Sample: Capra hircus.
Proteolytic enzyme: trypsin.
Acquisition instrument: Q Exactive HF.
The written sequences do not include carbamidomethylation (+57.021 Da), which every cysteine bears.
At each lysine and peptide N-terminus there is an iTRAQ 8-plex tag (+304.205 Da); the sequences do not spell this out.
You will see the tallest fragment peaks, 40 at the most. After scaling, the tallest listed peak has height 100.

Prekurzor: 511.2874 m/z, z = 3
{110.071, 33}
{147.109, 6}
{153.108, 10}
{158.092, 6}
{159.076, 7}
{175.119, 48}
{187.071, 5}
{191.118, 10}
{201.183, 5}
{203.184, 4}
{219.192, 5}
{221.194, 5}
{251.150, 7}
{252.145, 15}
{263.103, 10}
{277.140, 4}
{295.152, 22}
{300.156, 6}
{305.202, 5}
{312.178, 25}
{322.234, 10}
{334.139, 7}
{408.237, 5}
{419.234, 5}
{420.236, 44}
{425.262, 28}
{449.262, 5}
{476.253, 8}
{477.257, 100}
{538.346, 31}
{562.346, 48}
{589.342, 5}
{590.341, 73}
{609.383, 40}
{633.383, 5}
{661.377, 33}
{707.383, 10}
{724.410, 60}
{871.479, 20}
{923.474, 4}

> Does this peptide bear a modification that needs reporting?
Yes, the peptide carries deamidation on N6.

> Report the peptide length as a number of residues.
It contains 11 residues.

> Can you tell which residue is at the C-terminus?
R (arginine).

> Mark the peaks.
175.119 y1, 312.178 y2, 425.262 y3, 538.346 y4, 609.383 y5, 724.410 y6, 871.479 y7, 420.236 b1, 477.257 b2, 590.341 b3, 661.377 b4, 923.474 b6, 158.092 y1-NH3, 295.152 y2-NH3, 408.237 y3-NH3, 707.383 y6-NH3, 449.262 a2, 562.346 a3, 633.383 a4, 159.076 int(N[Deamidated]A-CO), 187.071 int(N[Deamidated]A), 251.150 int(IH), 263.103 int(FN[Deamidated]), 300.156 int(N[Deamidated]AL), 334.139 int(AFN[Deamidated]), 110.071 immonium H

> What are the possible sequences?
* DGLAFN[Deamidated]ALIHR: almost certain, 99%